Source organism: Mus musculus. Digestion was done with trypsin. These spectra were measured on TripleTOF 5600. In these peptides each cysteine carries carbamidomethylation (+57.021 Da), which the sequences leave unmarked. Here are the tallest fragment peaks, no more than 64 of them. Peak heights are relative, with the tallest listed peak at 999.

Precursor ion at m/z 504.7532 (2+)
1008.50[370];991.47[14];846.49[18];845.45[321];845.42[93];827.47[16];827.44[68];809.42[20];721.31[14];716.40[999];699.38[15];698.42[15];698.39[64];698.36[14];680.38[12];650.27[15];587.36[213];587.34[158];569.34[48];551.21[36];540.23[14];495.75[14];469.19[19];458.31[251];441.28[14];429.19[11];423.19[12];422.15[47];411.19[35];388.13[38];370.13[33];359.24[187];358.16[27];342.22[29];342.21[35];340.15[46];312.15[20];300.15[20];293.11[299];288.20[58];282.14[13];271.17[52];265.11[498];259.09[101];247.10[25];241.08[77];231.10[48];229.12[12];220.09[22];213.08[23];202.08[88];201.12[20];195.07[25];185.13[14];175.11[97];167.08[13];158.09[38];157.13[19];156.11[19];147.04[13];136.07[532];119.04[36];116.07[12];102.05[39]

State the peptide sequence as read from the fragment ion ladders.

With m/z 504.7532 and charge 2+, the precursor has a neutral mass of 1007.492 Da.

y series | from C-terminus | start H2O + H+ (19.018):
y2 288.20: +269.18 = tentatively L/I + R, order unknown
y3 359.24: +71.04 = A
y4 458.31: +99.07 = V
y5 587.36: +129.05 = E
y6 716.40: +129.04 = E
y7 845.45: +129.05 = E
Mass difference, last y ion to MH+: 163.05 = Y

b series from the N-terminal end, starting value H+ (1.007):
b2 293.11: +292.10 = tentatively E + Y, order unknown
b3 422.15: +129.04 = E
b4 551.21: +129.06 = E
b5 650.27: +99.06 = V
b6 721.31: +71.04 = A
Interval from the last b ion to the full peptide (MH+ less H2O): 269.18 = tentatively L/I + R, order unknown

That gives YEEEVA<gap 269.18>; these steps do not settle the rest.

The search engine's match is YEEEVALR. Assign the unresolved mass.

LR weighs 269.185, for the gap of 269.18.
Calculated mass 1007.492 Da; observed 1007.492 Da.

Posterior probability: 99%
Peaks accounted for: 288.20 -> y2 +LR, 359.24 -> y3 +A, 458.31 -> y4 +V, 587.36 -> y5 +E, 716.40 -> y6 +E, 845.45 -> y7 +E, 293.11 -> b2 +YE, 422.15 -> b3 +E, 551.21 -> b4 +E, 650.27 -> b5 +V, 721.31 -> b6 +A, 271.17 -> y2-NH3, 342.22 -> y3-NH3, 441.28 -> y4-NH3, 569.34 -> y5-H2O, 698.39 -> y6-H2O, 699.38 -> y6-NH3, 827.44 -> y7-H2O, 265.11 -> a2, 495.75 -> precursor-H2O(2+), 1008.50 -> precursor, 229.12 -> internal EV, 340.15 -> internal EEV-H2O, 358.16 -> internal EEV, 370.13 -> internal EEE-H2O, 388.13 -> internal EEE